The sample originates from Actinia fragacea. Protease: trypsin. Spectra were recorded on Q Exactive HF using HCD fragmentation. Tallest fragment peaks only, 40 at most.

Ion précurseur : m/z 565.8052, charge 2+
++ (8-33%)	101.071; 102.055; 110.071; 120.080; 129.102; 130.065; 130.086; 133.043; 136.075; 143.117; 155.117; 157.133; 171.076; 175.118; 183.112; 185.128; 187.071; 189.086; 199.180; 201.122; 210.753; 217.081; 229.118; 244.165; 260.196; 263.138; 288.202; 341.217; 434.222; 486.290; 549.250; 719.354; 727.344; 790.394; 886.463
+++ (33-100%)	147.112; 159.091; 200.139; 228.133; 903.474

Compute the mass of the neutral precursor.
The value is 1129.596 Da, the product of (m/z − 1.00728) and 2.

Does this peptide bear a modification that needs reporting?
Nope.

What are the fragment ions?
147.112 y1 | 434.222 y4 | 549.250 y5 | 719.354 y7 | 790.394 y8 | 903.474 y9 | 228.133 b2 | 341.217 b3 | 129.102 y1-H2O | 130.086 y1-NH3 | 200.139 a2 | 157.133 internal-LA-CO | 185.128 internal-LA | 187.071 internal-EG | 189.086 internal-DT-CO | 201.122 internal-LD-CO | 217.081 internal-DT | 229.118 internal-LD | 102.055 immonium E

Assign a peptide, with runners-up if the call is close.
NILAGLDTEGK [0.99]

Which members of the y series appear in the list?
y1, y4, y5, y7, y8 and y9.

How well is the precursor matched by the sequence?
Compared with the calculated m/z (565.8062), the error amounts to -1.8 ppm.

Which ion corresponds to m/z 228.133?
Ion: b2. m/z: 228.133. Corresponds to the first 2 residues (NI), charge 1+.